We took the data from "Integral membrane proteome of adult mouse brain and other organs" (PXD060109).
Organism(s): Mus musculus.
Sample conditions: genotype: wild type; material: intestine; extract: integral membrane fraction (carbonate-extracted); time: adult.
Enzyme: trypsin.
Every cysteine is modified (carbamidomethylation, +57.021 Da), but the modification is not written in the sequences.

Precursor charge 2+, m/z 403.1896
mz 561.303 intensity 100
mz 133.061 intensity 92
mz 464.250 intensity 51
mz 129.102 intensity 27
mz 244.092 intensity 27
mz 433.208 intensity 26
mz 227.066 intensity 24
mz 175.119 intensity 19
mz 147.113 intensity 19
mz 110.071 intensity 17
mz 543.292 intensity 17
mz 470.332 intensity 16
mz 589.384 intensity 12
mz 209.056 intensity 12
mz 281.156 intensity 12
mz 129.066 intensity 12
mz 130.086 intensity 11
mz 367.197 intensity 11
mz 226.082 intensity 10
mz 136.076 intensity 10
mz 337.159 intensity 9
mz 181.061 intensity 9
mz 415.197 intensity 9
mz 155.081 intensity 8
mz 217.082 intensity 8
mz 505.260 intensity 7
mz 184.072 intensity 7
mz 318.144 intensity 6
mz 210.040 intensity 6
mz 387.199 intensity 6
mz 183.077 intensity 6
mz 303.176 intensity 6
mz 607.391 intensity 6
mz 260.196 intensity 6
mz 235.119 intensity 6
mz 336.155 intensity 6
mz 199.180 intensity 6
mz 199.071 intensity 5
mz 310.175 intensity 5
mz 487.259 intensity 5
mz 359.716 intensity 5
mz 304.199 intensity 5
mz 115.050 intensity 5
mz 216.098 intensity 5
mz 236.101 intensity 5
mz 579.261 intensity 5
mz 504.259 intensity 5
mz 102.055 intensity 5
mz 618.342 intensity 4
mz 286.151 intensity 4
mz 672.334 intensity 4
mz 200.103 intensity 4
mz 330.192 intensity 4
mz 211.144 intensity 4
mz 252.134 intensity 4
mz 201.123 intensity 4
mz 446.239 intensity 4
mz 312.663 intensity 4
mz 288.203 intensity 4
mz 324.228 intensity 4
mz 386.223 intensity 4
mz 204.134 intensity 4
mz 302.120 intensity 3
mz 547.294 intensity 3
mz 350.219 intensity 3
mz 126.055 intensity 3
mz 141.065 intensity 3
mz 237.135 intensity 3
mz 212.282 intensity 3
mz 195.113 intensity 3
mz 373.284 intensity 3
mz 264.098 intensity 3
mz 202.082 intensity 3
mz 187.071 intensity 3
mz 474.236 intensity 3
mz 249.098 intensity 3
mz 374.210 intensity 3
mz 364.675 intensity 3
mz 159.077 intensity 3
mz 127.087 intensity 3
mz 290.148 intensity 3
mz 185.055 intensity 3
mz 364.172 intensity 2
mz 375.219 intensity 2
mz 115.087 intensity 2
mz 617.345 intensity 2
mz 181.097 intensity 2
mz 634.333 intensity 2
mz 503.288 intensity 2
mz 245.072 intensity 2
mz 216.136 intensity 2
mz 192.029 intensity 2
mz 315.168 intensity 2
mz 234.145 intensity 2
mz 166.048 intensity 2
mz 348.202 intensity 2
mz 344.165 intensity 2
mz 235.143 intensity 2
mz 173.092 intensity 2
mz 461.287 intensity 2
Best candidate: DEPPGYK
ID confidence: near certain
Formula: C36H52N8O13
Matched intensity: 38%
Bond coverage: 5 of 6
From protein: Sucrase-isomaltase, intestinal (Mgam, A0A571BF69)
Annotation: imm(E) = 102.055, y1-H2O+ = 129.102, y1-NH3+ = 130.086, imm(Y) = 136.076, y1+ = 147.113, a2+ = 217.082, b2-H2O+ = 227.066, int PPG = 252.134, y5++ = 281.156, y2+ = 310.175, int PGY = 318.144, y6-NH3++ = 337.159, y3+ = 367.197, int PPGY = 415.197, y4-H2O+ = 446.239, y4+ = 464.250, y5+ = 561.303, y6-H2O+ = 672.334